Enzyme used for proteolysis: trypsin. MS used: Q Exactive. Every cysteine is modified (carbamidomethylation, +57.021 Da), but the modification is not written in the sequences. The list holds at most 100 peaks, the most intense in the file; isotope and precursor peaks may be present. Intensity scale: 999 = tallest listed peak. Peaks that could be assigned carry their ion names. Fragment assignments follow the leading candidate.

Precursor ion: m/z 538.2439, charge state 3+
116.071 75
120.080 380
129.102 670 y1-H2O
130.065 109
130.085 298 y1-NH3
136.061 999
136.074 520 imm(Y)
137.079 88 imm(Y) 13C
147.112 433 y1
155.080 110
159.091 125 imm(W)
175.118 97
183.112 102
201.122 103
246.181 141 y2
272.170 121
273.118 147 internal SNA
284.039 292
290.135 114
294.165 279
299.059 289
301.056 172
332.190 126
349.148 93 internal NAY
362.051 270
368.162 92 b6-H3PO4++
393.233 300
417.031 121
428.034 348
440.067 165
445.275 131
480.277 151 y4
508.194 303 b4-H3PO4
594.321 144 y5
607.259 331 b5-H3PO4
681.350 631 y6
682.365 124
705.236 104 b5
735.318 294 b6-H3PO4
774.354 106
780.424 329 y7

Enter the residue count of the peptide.
The peptide has 13 residues.

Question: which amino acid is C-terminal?
K = lysine.

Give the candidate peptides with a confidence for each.
S[Phospho]WHDVQVSNAYVK (firm)

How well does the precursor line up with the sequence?
Against the calculated m/z of 538.2434, the error is +1.0 ppm.

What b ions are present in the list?
b5.

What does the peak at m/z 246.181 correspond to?
Peak m/z 246.181 -> y2: the last 2 residues (VK), charge 1+.

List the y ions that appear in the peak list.
y1, y2, y4, y5, y6 and y7.